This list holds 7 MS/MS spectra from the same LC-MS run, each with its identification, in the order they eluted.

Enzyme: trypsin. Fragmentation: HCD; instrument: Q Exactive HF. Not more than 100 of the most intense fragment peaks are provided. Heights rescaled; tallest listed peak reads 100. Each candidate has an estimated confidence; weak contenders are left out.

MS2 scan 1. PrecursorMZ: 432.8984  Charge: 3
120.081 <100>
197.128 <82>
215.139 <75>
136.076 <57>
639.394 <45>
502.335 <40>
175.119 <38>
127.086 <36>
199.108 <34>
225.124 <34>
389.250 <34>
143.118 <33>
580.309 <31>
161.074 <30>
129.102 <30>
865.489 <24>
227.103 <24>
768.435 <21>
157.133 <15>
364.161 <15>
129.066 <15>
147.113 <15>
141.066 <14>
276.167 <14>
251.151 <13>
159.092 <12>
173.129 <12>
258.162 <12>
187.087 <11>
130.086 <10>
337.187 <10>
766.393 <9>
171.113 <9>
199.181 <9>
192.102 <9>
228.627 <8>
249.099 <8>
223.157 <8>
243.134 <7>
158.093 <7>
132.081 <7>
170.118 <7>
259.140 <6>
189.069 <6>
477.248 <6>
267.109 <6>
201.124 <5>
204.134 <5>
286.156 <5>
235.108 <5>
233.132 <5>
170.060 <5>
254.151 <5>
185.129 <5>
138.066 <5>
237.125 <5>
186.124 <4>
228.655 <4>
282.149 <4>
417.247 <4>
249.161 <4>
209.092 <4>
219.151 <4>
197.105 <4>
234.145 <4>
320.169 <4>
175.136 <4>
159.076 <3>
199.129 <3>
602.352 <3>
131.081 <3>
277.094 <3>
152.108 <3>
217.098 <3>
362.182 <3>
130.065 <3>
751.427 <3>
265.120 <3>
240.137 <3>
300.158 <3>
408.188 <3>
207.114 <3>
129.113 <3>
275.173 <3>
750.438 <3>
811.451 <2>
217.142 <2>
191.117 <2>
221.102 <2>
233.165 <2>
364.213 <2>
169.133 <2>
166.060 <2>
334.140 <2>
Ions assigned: y1 +R at 175.12; y2 +T at 276.17; y3 +I at 389.25; y4 +L at 502.34; y5 +H at 639.39; y6 +E at 768.44; y7 +P at 865.49; b2 +EL at 243.13; b3 +G at 300.16; y1-NH3 at 158.09; y2-NH3 at 259.14; y3-H2O²⁺ at 186.12; b2-H2O at 225.12; a2 at 215.14; internal PEH at 364.16; internal PEHL at 477.25; immonium R at 129.11
Call: ELGMPEHLITR selected as M+1 (confidence 99%)
Calculated mass: 1294.6704 Da
Matched intensity: 31%
Observed mass: 1295.673 Da (M+1 peak)

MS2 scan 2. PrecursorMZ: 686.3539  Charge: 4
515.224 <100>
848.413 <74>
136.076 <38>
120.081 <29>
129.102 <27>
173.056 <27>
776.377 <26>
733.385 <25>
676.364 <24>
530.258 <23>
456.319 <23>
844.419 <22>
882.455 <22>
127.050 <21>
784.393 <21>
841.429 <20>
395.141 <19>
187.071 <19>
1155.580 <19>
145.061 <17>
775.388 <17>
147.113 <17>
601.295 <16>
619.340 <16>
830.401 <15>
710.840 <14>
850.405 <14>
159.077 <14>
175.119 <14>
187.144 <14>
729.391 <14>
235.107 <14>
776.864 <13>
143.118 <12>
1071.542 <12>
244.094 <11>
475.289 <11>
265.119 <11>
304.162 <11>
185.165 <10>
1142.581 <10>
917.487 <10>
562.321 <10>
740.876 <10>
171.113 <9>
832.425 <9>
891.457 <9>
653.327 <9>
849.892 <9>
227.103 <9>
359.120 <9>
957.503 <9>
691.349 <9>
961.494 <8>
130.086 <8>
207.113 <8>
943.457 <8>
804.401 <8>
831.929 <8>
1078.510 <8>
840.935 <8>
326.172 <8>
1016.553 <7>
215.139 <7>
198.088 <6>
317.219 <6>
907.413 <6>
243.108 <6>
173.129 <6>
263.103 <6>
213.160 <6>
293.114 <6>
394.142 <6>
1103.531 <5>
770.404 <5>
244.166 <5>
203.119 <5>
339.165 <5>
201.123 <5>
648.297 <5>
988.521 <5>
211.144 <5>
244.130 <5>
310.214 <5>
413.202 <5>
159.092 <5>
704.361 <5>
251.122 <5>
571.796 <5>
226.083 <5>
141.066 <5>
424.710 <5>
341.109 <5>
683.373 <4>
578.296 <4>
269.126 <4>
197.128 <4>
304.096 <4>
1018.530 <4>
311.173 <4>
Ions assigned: y1 +K at 147.11; y3 +GL at 317.22; y5 +GT at 475.29; y6 +S at 562.32; y7 +G at 619.34; y8 +G at 676.36; y9 +G at 733.39; y10 +N[Deamidated] at 848.41; y10²⁺ at 424.71; y11 +L at 961.49; b2 +DA at 187.07; b5²⁺ +ADK at 251.12; b6 +F at 648.30; b9 +KEL at 1018.53; b10 +H at 1155.58; b10²⁺ at 578.30; b12²⁺ +PE at 691.35; b13²⁺ +V at 740.88; b14²⁺ +S at 784.39; b15²⁺ +I at 840.94; b16²⁺ +T at 891.46; y1-H2O at 129.10; y1-NH3 at 130.09; y4-NH3²⁺ at 201.12; y10-H2O at 830.40; b14-H2O²⁺ at 775.39; b15-H2O²⁺ at 831.93; b15-NH3²⁺ at 832.43; b16-H2O²⁺ at 882.46; a2 at 159.08; internal PEV at 326.17; internal PEVS at 413.20; immonium F at 120.08
Call: DAADKFKELHPEVSITLN[Deamidated]GGGSGTGLK (confidence 90%)
Calculated mass: 2741.3872 Da
Mass error: -0.3 ppm
Matched intensity: 38%
Observed mass: 2741.386 Da

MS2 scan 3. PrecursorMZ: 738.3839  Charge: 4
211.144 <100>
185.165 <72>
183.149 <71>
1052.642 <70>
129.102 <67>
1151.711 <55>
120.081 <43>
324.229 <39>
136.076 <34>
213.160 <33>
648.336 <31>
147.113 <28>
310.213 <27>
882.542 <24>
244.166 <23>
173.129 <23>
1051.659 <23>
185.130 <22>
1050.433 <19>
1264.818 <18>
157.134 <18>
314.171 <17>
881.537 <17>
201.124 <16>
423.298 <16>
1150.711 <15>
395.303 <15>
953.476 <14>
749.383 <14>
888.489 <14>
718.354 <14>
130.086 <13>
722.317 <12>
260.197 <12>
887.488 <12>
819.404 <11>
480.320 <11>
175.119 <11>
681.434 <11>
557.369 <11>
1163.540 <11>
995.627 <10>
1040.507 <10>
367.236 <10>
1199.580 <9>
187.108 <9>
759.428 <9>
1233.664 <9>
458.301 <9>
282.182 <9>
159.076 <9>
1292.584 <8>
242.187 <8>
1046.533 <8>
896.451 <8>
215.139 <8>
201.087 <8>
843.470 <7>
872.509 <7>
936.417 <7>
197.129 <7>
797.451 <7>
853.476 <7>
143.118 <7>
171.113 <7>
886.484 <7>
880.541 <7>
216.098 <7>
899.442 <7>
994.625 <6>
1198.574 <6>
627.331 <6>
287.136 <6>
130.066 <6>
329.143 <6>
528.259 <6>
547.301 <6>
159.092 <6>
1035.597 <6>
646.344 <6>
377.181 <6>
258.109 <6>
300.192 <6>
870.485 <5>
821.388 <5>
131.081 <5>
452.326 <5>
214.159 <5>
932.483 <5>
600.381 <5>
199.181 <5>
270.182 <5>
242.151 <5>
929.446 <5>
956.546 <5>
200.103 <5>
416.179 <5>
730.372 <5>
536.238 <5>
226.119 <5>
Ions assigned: y1 +K at 147.11; y2 +P at 244.17; y6 at 648.34; y7 +T at 749.38; y8 +F at 896.45; y9 +G at 953.48; y10 +S at 1040.51; y12 +GT at 1198.57; b2 +IV at 213.16; b3 +S at 300.19; b9 at 899.44; y1-H2O at 129.10; y1-NH3 at 130.09; b3-H2O at 282.18; a2 at 185.17; internal SAQ at 287.14; internal AEL at 314.17; internal SAQE at 416.18; internal LIKP at 452.33; immonium F at 120.08; immonium Y at 136.08; y12 13C at 1199.58
Call: IVSAQEAAELIKPGMNVGTSGFTPSGYPK selected as M+1 (confidence 90%)
Calculated mass: 2948.4954 Da
Matched intensity: 31%
Observed mass: 2949.506 Da (M+1 peak)

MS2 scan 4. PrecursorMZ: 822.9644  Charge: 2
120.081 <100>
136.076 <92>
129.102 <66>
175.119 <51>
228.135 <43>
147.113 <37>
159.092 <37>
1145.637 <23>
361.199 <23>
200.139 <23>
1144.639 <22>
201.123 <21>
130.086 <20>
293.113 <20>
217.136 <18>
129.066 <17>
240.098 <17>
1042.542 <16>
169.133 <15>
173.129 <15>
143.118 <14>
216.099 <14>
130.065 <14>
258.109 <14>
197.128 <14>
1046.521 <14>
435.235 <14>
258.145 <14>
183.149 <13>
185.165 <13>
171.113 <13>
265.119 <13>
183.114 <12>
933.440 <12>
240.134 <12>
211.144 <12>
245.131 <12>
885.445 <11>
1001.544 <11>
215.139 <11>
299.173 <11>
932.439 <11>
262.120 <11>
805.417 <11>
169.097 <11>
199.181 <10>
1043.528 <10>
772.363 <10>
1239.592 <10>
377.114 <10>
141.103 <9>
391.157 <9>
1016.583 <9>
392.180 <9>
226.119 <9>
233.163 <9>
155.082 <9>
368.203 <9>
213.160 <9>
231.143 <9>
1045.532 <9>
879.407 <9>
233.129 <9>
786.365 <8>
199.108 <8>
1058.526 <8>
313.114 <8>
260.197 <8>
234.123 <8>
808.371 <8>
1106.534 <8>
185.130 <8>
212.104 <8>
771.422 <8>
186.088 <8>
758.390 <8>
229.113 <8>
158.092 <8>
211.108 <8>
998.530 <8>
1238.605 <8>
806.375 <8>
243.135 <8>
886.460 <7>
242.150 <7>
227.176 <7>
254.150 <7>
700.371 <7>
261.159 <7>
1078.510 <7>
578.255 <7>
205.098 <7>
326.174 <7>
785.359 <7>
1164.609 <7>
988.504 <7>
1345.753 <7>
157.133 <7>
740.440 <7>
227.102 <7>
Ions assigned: y1 +K at 147.11; y2 +I at 260.20; y6 at 740.44; y8 +YI at 1016.58; y10 +GA at 1144.64; b2 +LN at 228.14; b3 +A at 299.17; y1-H2O at 129.10; y1-NH3 at 130.09; b2-NH3 at 211.11; b9-NH3 at 886.46; a2 at 200.14; internal SIG-H2O at 240.13; internal IGA at 242.15; internal SIG at 258.15; immonium Y at 136.08; y10 13C at 1145.64
Call: LNASIGAYITEHIIK selected as M+2 (confidence 99%)
Calculated mass: 1641.9090 Da
Matched intensity: 29%
Observed mass: 1643.914 Da (M+2 peak)

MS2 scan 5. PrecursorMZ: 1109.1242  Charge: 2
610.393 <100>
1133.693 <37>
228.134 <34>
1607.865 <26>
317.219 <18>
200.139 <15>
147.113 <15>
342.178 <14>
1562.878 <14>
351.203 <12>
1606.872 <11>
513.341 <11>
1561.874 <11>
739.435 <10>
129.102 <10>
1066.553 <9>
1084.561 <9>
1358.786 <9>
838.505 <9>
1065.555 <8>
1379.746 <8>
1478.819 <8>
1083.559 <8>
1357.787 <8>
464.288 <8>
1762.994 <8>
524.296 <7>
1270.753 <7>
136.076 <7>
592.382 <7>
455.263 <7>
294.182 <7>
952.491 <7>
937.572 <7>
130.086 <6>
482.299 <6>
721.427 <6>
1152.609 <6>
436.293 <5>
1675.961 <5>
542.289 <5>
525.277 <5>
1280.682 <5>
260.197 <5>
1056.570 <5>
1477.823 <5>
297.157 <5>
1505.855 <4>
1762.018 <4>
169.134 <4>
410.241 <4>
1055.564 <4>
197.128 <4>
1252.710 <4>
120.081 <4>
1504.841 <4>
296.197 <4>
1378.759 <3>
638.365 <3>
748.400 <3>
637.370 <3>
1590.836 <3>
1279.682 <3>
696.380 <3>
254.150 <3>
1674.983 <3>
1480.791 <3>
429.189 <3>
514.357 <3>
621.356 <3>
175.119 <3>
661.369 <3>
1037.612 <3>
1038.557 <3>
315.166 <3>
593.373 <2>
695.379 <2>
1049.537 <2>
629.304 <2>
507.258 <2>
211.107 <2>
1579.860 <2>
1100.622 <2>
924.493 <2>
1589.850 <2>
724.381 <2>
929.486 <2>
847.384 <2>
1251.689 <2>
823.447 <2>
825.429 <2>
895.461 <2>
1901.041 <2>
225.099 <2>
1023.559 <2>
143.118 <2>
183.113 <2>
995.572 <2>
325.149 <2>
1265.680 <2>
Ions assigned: y1 +K at 147.11; y2 +I at 260.20; y3 +G at 317.22; y5 +PV at 513.34; y6 +P at 610.39; y7 +E at 739.44; y8 +V at 838.51; y9 +V at 937.57; y11 +PV at 1133.69; y12 +H at 1270.75; y13 +S at 1357.79; y14 +F at 1504.84; y15 +G at 1561.87; b2 +NL at 228.13; b3 +N at 342.18; b4 +L at 455.26; b5 +S at 542.29; b10 at 1083.56; b12 +PV at 1279.68; b13 +V at 1378.76; b14 +V at 1477.82; b15 +E at 1606.87; y1-H2O at 129.10; y1-NH3 at 130.09; y7-H2O at 721.43; b2-NH3 at 211.11; b3-NH3 at 325.15; b6-H2O at 637.37; b7-NH3 at 695.38; b10-H2O at 1065.56; a2 at 200.14; a10 at 1055.56; a12 at 1251.69; internal PV-CO at 169.13; internal PV at 197.13; internal SH at 225.10; internal PVG at 254.15; internal PPV at 294.18; internal PVV at 296.20; internal NLS-H2O at 297.16; internal NLS at 315.17; internal PPVG at 351.20; internal GFSH at 429.19; internal PPVGI at 464.29; immonium F at 120.08; b7-NH3 13C at 696.38; a10 13C at 1056.57; b10-H2O 13C at 1066.55; b10 13C at 1084.56; b12 13C at 1280.68; y13 13C at 1358.79; b14 13C at 1478.82; y14 13C at 1505.86; y15 13C at 1562.88; b15 13C at 1607.87
Call: NLNLSLGFSHPVVVEPPVGIK selected as M+1 (confidence 99%)
Calculated mass: 2215.2365 Da
Matched intensity: 77%
Observed mass: 2216.234 Da (M+1 peak)

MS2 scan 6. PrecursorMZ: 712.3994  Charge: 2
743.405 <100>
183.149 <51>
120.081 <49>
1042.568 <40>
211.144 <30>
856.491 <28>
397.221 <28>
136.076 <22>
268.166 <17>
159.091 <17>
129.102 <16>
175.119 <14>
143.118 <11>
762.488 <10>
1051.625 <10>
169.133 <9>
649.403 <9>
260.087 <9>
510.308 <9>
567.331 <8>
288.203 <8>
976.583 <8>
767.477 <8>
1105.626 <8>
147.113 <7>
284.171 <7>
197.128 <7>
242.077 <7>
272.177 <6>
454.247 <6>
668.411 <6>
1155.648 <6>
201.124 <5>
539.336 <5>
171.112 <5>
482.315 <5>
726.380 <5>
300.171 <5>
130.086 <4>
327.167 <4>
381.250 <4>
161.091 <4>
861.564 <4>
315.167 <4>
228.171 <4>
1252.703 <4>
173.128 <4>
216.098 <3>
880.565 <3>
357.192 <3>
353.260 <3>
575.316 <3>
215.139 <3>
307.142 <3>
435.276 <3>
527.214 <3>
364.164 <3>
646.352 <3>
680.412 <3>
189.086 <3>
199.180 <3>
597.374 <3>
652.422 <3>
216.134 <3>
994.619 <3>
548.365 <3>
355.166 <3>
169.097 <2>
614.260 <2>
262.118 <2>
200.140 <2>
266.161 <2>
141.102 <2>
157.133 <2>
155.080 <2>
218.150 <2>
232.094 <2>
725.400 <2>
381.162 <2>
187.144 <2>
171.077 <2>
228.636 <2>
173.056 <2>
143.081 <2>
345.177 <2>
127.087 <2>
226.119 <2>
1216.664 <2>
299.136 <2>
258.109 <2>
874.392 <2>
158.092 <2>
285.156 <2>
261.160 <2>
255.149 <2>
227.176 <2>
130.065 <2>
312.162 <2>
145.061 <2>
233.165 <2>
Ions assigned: y1 +K at 147.11; y2 +H at 284.17; y5 +TVL at 597.37; y6 +A at 668.41; y7 +V at 767.48; y8 +L at 880.57; y9 +N at 994.62; y10 +G at 1051.63; b2 +N[Deamidated]G at 173.06; b3 +S at 260.09; y1-H2O at 129.10; y1-NH3 at 130.09; y2-H2O at 266.16; y9-H2O at 976.58; b3-H2O at 242.08; b4-H2O at 355.17; b6-NH3 at 527.21; a2 at 145.06; a3 at 232.09
Call: N[Deamidated]GSIGNLVATVLHK (confidence 90%)
Calculated mass: 1422.7831 Da
Mass error: +0.8 ppm
Matched intensity: 14%
Observed mass: 1422.784 Da

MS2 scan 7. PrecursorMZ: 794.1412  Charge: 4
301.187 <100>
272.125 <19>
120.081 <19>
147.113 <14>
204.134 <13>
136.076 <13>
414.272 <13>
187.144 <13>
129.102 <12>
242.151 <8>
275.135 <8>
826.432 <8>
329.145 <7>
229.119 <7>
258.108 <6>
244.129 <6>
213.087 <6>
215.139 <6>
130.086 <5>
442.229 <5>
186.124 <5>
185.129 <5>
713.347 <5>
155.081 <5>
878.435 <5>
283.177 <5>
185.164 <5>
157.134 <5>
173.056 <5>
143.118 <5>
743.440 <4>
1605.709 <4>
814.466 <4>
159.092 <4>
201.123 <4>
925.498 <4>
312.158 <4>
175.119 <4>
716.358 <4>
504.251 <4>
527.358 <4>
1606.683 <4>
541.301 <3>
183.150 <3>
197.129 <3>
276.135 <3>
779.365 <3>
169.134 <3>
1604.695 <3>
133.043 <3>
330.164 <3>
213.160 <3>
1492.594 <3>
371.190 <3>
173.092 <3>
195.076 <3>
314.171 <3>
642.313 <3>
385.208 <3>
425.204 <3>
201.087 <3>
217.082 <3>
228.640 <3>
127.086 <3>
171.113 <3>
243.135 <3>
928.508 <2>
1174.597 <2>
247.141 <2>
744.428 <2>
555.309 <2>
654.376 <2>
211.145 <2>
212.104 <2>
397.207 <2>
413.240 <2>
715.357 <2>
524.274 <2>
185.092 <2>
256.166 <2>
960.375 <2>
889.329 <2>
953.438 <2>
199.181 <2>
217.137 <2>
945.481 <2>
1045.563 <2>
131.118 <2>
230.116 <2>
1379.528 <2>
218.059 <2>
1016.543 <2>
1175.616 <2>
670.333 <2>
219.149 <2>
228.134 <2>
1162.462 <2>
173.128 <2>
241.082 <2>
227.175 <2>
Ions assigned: y1 +K at 147.11; y2 +G at 204.13; y3 +P at 301.19; y4 +L at 414.27; y5 +I at 527.36; y8 +ASE at 814.47; y10 +AM at 1016.54; b2 +DG at 173.06; b3 +V at 272.13; b4 +I at 385.21; b6 +QE at 642.31; b7 +A at 713.35; b8 +L at 826.43; b9 +V at 925.50; y1-H2O at 129.10; y1-NH3 at 130.09; y2-H2O at 186.12; y3-H2O at 283.18; a3 at 244.13; internal PG-CO at 127.09; internal IG-CO at 143.12; internal PG at 155.08; internal AL-CO at 157.13; internal IG at 171.11; internal EA-CO at 173.09; internal LP-CO at 183.15; internal AL at 185.13; internal VI-CO at 185.16; internal TI-CO at 187.14; internal TI-H2O at 197.13; internal IL-CO at 199.18; internal EA at 201.09; internal VE-CO at 201.12; internal LP at 211.15; internal SAA-H2O at 212.10; internal VI at 213.16; internal TI at 215.14; internal SE at 217.08; internal GC[Carbamidomethyl] at 218.06; internal IL at 227.18; internal VE at 229.12; internal SAA at 230.12; internal IQ at 242.15; internal EI at 243.14; internal QE at 258.11; internal VET-H2O at 312.16; internal EAL at 314.17; internal QEA at 329.15; internal VET at 330.16; internal IQE at 371.19; internal EALV at 413.24; internal IQEA at 442.23; immonium C(cam) at 133.04
Call: DGVIQEALVETIGC[Carbamidomethyl]SGMTHSAAMASEILPGK selected as M+1 (confidence 99%)
Calculated mass: 3171.5250 Da
Matched intensity: 69%
Observed mass: 3172.536 Da (M+1 peak)